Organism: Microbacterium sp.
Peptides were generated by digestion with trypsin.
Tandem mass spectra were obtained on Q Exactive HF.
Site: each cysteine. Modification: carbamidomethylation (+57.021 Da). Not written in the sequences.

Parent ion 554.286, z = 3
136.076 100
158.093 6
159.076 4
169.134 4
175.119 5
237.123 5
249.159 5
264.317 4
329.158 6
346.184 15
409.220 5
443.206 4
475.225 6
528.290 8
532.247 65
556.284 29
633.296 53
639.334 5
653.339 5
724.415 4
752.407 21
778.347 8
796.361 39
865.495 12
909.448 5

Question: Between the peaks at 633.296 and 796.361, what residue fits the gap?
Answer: The distance between the peaks is 163.065, which fits the residue mass of tyrosine (Y), 163.063.

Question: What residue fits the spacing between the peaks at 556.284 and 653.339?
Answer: The observed gap, 97.055, agrees with the residue mass of proline (P), 97.053.

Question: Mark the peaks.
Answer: 175.12 -> y1, 346.18 -> y3, 475.23 -> y4, 532.25 -> y5, 633.30 -> y6, 796.36 -> y7, 909.45 -> y8, 409.22 -> b4, 556.28 -> b5, 653.34 -> b6, 752.41 -> b7, 865.50 -> b8, 158.09 -> y1-NH3, 329.16 -> y3-NH3, 778.35 -> y7-H2O, 528.29 -> a5, 724.42 -> a7, 159.08 -> internal-SA, 443.21 -> internal-SAHF, 136.08 -> imm(Y)

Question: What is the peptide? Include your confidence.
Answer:
1) LSAHFPVLYTGENGR [0.99]

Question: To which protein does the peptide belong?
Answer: Glycine dehydrogenase (decarboxylating) (gcvP, A0AAJ5SK22, Microbacterium maritypicum), residues 821 to 835.